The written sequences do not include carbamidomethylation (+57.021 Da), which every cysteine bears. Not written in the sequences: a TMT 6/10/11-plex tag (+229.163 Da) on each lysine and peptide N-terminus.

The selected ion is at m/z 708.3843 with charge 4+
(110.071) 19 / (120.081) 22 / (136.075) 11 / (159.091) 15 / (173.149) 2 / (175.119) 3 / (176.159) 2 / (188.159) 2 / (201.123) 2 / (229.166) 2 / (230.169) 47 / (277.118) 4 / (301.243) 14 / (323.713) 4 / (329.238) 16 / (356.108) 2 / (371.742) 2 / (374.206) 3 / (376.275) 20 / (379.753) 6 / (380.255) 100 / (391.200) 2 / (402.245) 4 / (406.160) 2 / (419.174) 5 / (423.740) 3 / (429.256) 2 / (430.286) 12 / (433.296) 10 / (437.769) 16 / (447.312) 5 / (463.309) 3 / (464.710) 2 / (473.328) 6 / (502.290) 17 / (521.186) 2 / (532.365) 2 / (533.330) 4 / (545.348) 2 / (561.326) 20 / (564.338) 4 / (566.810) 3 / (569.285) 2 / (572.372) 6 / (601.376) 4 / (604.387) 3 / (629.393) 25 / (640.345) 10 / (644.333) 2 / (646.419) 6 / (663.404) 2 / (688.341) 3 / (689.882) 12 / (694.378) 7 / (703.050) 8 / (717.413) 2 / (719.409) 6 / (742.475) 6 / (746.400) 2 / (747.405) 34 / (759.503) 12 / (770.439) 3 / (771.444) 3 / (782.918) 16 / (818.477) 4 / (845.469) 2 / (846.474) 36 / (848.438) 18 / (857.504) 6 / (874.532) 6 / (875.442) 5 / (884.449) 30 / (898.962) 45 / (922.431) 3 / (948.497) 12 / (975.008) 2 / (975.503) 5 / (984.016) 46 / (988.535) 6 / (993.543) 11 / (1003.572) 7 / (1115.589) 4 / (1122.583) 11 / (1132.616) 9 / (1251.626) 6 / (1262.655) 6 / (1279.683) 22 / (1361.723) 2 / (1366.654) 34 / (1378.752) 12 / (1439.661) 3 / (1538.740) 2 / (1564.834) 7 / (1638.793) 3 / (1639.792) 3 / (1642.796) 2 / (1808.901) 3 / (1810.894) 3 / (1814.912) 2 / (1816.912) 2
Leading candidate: GNWGHLDQVAALHWVQDNIAK
Reliability: good
Modified residues: only the fixed ones
Bond coverage: 7 of 20
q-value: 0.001
Protein match: Carboxylesterase 1E (Ces1e, Q64176)
Species: Mus musculus
Labelled peaks: {"y1": 376.275, "y2": 447.312, "b4": 644.333, "b5^2": 391.200, "b8^2": 569.285, "b12^2": 746.400, "b14": 1814.912, "y2-NH3": 430.286, "b14-H2O^2": 898.962, "b15-H2O^2": 948.497, "imm H": 110.071, "imm W": 159.091, "intact tag": 230.169}
Likely also present: VTMWVFEEDIGGRK, 3+, precursor 709.05. Ions: b3 561.326, y4 646.419, b4 747.405, y5 759.503, b5 846.474, y6 874.532, b6 993.543, y7 1003.572, b7 1122.583, y8 1132.616, b8 1251.626, y9 1279.683, b9 1366.654, y10 1378.752, y11 1564.834

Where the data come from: Taxonomy: Mus musculus. Sample details: strain: C57BL/6N; sex: male and female mixed in TMT set. Protease: trypsin. The peptide ions were fragmented by HCD; the mass spectrometer was Orbitrap Exploris 240.